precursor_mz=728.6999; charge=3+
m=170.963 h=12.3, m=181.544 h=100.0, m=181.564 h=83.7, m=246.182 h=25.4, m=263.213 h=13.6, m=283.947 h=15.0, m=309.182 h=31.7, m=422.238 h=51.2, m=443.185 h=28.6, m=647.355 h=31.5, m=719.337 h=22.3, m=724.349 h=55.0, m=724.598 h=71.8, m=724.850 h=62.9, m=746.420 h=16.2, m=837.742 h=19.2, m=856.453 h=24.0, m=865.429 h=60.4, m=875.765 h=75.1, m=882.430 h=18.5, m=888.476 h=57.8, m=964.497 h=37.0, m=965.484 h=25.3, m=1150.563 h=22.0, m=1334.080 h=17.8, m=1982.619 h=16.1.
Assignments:
246.182 y_2
865.429 y_7
964.497 y_8
1150.563 y_10
422.238 b_4
647.355 b_7
746.420 b_8
Leading candidate: (cam)-APPVPGAVSGGSGEVDELFDVK (about even)
Measured neutral mass: 2183.078 Da

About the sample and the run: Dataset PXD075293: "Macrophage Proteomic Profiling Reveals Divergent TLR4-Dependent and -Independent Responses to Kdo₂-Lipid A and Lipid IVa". The sample was taken from Mus musculus. Conditions of this sample: strain: immortalized bone-marrow-derived macrophages (iBMDM); material: cells; genotype: wild type; treatment: Pam3CSK4 priming then transfected Kdo2-lipid A (double stimulation); time: 6 h priming then 24 h transfection. Digestion was done with trypsin. Acquired on LTQ Orbitrap Elite with HCD.